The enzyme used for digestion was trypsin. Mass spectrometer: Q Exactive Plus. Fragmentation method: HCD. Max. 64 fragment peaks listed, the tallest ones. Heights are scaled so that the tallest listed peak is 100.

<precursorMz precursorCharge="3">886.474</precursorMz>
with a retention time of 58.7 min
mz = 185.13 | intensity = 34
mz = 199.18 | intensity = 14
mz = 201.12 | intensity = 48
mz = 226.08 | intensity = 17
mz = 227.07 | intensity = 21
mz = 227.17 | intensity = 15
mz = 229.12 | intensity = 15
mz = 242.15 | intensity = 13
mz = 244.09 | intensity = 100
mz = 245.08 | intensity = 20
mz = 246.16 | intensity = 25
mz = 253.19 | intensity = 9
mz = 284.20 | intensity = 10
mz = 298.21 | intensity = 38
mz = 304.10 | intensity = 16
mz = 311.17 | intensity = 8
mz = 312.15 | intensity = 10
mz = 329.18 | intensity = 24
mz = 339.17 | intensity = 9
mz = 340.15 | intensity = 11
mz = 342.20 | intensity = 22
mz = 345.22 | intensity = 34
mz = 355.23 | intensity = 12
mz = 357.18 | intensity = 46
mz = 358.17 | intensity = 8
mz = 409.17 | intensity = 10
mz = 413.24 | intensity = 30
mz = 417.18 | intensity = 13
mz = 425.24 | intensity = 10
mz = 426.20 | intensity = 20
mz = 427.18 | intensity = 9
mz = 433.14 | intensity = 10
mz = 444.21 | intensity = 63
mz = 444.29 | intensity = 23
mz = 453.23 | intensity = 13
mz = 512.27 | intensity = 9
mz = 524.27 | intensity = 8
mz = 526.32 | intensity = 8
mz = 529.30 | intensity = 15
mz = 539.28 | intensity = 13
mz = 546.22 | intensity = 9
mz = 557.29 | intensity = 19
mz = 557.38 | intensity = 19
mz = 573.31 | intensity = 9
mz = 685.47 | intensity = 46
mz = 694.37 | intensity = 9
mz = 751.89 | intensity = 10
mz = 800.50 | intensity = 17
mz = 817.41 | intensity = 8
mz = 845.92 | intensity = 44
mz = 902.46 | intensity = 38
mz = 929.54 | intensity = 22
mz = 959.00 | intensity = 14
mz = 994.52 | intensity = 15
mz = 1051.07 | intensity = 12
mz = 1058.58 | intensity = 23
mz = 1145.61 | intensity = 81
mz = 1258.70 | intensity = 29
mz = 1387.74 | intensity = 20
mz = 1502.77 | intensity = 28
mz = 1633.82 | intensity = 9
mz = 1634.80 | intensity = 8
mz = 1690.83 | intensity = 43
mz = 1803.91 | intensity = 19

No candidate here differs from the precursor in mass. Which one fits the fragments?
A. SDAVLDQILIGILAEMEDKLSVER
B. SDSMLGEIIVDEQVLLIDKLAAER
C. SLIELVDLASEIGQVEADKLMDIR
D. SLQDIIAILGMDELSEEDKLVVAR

(D)
The counts of b and y ions that match are 0 for A, 0 for B, 1 for C and 28 for D.

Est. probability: 0.99
Ions assigned: y2 at 246.16 | y3 at 345.22 | y4 at 444.29 | y5 at 557.38 | y6 at 685.47 | y7 at 800.50 | y8 at 929.54 | y9 at 1058.58 | y10 at 1145.61 | y10^2 at 573.31 | y11 at 1258.70 | y12 at 1387.74 | y12^2 at 694.37 | y13 at 1502.77 | y13^2 at 751.89 | y14 at 1633.82 | y14^2 at 817.41 | y15 at 1690.83 | y15^2 at 845.92 | y16 at 1803.91 | y16^2 at 902.46 | y17^2 at 959.00 | y18^2 at 994.52 | y19^2 at 1051.07 | b2 at 201.12 | b3 at 329.18 | b4 at 444.21 | b5 at 557.29 | b3-H2O at 311.17 | b3-NH3 at 312.15 | b4-H2O at 426.20 | b4-NH3 at 427.18 | b5-H2O at 539.28 | a5 at 529.30 | int(IA) at 185.13 | int(II-CO) at 199.18 | int(DE-H2O) at 227.07 | int(II) at 227.17 | int(DI) at 229.12 | int(LQ) at 242.15 | int(QD) at 244.09 | int(DE) at 245.08 | int(ILG) at 284.20 | int(IIA) at 298.21 | int(GMD) at 304.10 | int(DII) at 342.20 | int(AILG) at 355.23 | int(LQD) at 357.18 | int(DIIA) at 413.24 | int(LGMD) at 417.18 | int(GMDE) at 433.14